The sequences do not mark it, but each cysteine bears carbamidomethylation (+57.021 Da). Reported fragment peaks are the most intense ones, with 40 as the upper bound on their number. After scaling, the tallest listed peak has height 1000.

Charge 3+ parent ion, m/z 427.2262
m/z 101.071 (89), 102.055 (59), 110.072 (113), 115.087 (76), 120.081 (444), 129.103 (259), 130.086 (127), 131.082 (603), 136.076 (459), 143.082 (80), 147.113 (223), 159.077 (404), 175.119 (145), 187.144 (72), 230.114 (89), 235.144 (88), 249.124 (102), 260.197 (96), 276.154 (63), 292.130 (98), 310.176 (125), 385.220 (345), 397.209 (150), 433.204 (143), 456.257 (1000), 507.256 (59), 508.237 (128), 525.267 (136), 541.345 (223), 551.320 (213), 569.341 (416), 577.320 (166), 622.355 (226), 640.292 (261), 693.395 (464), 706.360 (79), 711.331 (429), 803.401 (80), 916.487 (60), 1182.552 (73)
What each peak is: 147.113 (y1 +K), 310.176 (y2 +Y), 397.209 (y3 +S), 525.267 (y4 +Q), 640.292 (y5 +D), 711.331 (y6 +A), 385.220 (b3 +RVE), 456.257 (b4 +A), 569.341 (b5 +L), 129.103 (y1-H2O), 130.086 (y1-NH3), 507.256 (y4-H2O), 508.237 (y4-NH3), 120.081 (b2-NH3^2), 541.345 (a5), 101.071 (Imm-Q), 102.055 (Imm-E), 136.076 (Imm-Y)
Possible sequences: {"RVEALADQSYK": "very high, 99%"}
Elemental formula: C55H90N16O19; Monoisotopic mass: 1278.6568 Da; Explained intensity: 58%; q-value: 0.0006; Protein: pyruvate dehydrogenase (acetyl-transferring) (Tb10.389.0890, Q388X3); Protein positions: 59-69; Organism: Trypanosoma brucei; Observed mass: 1278.657 Da; Stretches of unproven order: R1-E3

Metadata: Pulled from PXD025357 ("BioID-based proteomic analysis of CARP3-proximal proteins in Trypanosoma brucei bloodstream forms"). Source species: Trypanosoma brucei. Sample conditions: material: cells; time: bloodstream form. Digestion of the proteins employed trypsin. Instrument of acquisition: Q Exactive. Where isotope peaks gave a fragment's charge, it was converted to its singly charged m/z.